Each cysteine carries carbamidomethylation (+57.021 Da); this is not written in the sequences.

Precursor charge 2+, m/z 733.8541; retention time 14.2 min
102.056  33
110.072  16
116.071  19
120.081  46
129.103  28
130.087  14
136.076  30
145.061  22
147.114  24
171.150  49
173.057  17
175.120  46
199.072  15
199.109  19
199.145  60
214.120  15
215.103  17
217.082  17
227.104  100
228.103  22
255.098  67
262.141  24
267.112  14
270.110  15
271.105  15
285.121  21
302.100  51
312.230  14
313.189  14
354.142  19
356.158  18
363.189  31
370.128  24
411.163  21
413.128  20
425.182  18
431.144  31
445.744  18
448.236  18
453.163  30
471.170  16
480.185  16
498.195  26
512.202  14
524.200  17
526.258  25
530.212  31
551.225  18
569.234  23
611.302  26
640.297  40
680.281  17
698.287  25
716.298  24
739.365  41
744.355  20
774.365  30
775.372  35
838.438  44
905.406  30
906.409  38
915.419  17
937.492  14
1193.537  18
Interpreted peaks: 102.056 (E immonium), 129.103 (y1-18), 130.087 (y1-17), 136.076 (Y immonium), 147.114 (y1), 215.103 (b2), 255.098 (b3-17), 262.141 (y2), 302.100 (N[Deamidated]GE internal), 313.189 (VVN internal), 363.189 (y3), 431.144 (N[Deamidated]GEE internal), 512.202 (b5-18), 526.258 (y4), 530.212 (b5), 640.297 (y5), 739.365 (y6), 838.438 (y7)
Peptide: VN[Deamidated]GEEVVVNYTDK, 0.98
Chemical formula: C63H99N15O25
Precursor error: -0.0 ppm
Cleavages seen: 9 of 12
Measured neutral mass: 1465.694 Da
Residues the ladder does not order: V1-N2, G3-E5

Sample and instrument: Protease for the digest: trypsin. Spectra were acquired by HCD fragmentation; the instrument was Q Exactive.